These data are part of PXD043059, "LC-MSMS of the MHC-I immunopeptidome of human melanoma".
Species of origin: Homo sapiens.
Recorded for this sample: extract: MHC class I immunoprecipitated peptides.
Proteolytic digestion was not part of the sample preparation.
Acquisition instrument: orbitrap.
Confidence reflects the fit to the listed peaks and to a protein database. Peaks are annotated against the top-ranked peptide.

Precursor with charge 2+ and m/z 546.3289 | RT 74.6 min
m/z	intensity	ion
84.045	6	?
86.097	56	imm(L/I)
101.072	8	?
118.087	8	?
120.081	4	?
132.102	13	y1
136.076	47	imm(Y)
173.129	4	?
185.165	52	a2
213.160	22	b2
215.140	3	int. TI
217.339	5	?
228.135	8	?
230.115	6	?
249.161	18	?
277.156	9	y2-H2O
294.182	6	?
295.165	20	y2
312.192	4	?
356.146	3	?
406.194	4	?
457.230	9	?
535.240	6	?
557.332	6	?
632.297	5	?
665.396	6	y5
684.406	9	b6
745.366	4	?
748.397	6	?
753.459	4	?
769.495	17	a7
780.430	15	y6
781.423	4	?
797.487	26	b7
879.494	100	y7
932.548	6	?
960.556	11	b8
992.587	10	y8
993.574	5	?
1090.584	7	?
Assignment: VLVDRTIYI
P(correct): 99%
Modified residues: none
Formula: C51H86N12O14
Mass error: +4.2 ppm
Bond coverage: 7 of 8
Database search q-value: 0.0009
Organism: Homo sapiens
Neutral mass: 1090.643 Da